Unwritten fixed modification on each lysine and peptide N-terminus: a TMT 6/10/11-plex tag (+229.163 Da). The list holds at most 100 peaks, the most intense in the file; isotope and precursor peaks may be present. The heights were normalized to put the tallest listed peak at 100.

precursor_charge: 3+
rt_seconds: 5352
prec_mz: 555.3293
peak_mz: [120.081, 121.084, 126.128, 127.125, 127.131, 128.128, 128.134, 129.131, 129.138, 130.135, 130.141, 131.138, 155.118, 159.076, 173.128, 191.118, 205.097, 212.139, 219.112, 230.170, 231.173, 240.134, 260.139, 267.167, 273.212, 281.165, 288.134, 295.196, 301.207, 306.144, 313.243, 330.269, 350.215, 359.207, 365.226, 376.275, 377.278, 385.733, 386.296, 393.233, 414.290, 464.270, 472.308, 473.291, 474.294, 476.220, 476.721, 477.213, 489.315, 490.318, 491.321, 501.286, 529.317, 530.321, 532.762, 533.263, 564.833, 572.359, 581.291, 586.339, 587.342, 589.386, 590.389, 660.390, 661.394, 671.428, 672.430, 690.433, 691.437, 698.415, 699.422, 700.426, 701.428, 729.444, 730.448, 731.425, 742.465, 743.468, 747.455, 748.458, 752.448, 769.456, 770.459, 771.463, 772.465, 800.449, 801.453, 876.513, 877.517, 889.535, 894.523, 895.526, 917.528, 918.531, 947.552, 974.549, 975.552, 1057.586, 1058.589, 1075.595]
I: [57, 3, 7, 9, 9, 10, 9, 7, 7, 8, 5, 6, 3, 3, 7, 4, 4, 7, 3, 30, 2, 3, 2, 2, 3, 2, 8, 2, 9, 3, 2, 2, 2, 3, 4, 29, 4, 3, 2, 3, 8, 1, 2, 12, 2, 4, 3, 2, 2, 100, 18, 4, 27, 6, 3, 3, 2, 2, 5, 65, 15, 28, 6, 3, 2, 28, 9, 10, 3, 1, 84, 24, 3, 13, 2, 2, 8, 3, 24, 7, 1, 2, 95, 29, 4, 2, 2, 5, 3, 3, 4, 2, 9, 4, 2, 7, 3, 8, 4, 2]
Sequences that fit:
1) AIDGLAFGTVNK, almost certain, 99%
PTMs: only the fixed ones
Monoisotopic mass: 1662.9711 Da
Mass error: -3.0 ppm
Share of listed intensity explained: 92%
Bond coverage: 11 of 11
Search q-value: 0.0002
Protein: Uncharacterized protein, isoform B (Dmel\CG7737, A0A0B4LET0)
Protein's organism: Drosophila melanogaster
Precursor neutral mass: 1662.966 Da
Residues whose order the peaks leave open: none
Labelled peaks: y1 at 376.275, y2 at 490.318, y3 at 589.386, y3^2 at 295.196, y4 at 690.433, y5 at 747.455, y6 at 894.523, b1 at 301.207, b2 at 414.290, b3 at 529.317, b4 at 586.339, b5 at 699.422, b6 at 770.459, b7 at 917.528, b8 at 974.549, b9 at 1075.595, y2-18 at 472.308, y2-17 at 473.291, y3-17 at 572.359, y5-18 at 729.444, y5-18^2 at 365.226, y6-18 at 876.513, y7-18 at 947.552, b6-18 at 752.448, b9-18 at 1057.586, a1 at 273.212, a2 at 386.296, a5 at 671.428, a6 at 742.465, a7 at 889.535, GT internal at 159.076, AF-28 internal at 191.118, FG internal at 205.097, AF internal at 219.112, FGT-18 internal at 288.134, FGT internal at 306.144, imm. F at 120.081, tag ion at 230.170, reporter at 126.128, reporter at 127.125, reporter at 127.131, reporter at 128.128, reporter at 128.134, reporter at 129.131, reporter at 129.138, reporter at 130.135, reporter at 130.141, reporter at 131.138, imm. F isotope at 121.084, tag ion isotope at 231.173, y1 isotope at 377.278, y2-17 isotope at 474.294, y2 isotope at 491.321, b3 isotope at 530.321, b4 isotope at 587.342, y3 isotope at 590.389, a5 isotope at 672.430, y4 isotope at 691.437, b5 isotope at 700.426, b5 2nd isotope at 701.428, y5-18 isotope at 730.448, a6 isotope at 743.468, y5 isotope at 748.458, b6 isotope at 771.463, b6 2nd isotope at 772.465, y6-18 isotope at 877.517, y6 isotope at 895.526, b7 isotope at 918.531, b8 isotope at 975.552, b9-18 isotope at 1058.589

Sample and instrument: The specimen is from Drosophila melanogaster. Sample details: run type: fraction series; strain: w1118; material: thorax (skeletal muscle), male; mixed conditions: age 1 week and 8 weeks; fraction: 1. Digest: trypsin. Instrument = Orbitrap Fusion; fragmentation = HCD.